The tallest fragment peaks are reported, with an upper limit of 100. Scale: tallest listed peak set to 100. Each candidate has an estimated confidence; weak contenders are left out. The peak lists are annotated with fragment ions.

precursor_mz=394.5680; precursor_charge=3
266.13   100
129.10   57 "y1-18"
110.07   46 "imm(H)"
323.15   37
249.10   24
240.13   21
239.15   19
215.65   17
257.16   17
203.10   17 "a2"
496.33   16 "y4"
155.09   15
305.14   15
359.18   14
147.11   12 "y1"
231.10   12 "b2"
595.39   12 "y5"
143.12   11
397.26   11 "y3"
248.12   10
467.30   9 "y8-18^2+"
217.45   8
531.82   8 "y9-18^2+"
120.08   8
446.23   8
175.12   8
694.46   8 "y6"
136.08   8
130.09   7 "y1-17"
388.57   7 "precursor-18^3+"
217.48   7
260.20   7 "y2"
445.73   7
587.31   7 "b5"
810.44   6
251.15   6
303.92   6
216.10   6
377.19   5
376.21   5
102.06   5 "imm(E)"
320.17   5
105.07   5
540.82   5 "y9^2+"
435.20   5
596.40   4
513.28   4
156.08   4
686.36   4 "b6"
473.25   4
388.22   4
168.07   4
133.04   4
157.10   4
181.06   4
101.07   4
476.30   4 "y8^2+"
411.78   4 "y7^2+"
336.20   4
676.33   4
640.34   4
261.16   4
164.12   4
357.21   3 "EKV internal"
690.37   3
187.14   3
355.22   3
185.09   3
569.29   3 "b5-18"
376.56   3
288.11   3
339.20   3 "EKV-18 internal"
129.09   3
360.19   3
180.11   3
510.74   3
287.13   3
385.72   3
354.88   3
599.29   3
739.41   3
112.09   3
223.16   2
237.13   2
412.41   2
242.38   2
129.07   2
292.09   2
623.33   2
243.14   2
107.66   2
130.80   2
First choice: TEEKVVVHLK (99%)
Precursor error: +0.5 ppm | Share of listed intensity explained: 33% | Backbone bonds with an ion: 9 of 9 | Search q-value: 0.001 | Protein match: Dipeptidyl peptidase 1 (Ctsc, P97821) | Residues: 60-69 | Organism: Mus musculus | Observed mass: 1180.682 Da | Specificity: one end was not made by the enzyme

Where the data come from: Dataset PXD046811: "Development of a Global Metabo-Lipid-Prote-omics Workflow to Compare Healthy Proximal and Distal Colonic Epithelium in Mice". Sample origin: Mus musculus. Sample details: genotype: wild type; health: healthy. Protease: trypsin. Spectra from Q Exactive HF-X, fragmentation method HCD.